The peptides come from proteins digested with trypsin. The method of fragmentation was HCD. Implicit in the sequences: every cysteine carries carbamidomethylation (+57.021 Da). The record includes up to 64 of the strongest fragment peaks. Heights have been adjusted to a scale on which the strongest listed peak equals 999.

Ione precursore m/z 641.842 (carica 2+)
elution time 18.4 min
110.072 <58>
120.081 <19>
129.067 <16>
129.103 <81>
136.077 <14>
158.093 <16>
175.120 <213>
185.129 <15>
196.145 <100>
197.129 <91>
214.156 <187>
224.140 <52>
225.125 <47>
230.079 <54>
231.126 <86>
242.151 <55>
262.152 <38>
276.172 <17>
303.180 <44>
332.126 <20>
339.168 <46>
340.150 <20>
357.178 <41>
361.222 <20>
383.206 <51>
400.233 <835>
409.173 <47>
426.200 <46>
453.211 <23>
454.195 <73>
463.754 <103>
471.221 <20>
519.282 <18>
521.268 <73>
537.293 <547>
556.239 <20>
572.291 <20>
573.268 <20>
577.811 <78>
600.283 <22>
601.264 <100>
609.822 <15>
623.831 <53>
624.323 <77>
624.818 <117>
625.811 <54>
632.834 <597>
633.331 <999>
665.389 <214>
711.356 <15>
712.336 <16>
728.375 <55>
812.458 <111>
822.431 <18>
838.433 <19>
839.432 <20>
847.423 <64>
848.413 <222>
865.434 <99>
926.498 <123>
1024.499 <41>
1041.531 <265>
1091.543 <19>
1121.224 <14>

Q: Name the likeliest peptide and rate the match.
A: QLDNFKHPQR
Probability: 99%

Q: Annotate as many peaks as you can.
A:
m/z 110.072: immonium H
m/z 120.081: immonium F
m/z 158.093: y1-NH3
m/z 175.120: y1
m/z 214.156: a2
m/z 224.140: b2-H2O
m/z 225.125: b2-NH3
m/z 230.079: int. DN
m/z 242.151: b2
m/z 276.172: int. FK
m/z 303.180: y2
m/z 339.168: b3-H2O
m/z 340.150: b3-NH3
m/z 357.178: b3
m/z 383.206: y3-NH3
m/z 400.233: y3
m/z 453.211: b4-H2O
m/z 454.195: b4-NH3
m/z 463.754: y7++
m/z 471.221: b4
m/z 519.282: y4-H2O
m/z 521.268: y8++
m/z 537.293: y4
m/z 577.811: y9++
m/z 600.283: b5-H2O
m/z 601.264: b5-NH3
m/z 632.834: p-H2O++
m/z 633.331: p-NH3++
m/z 665.389: y5
m/z 728.375: b6-H2O
m/z 812.458: y6
m/z 865.434: b7-H2O
m/z 926.498: y7
m/z 1024.499: y8-NH3
m/z 1041.531: y8
m/z 1091.543: b9-NH3

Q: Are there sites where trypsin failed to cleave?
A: 1 in total, after K6.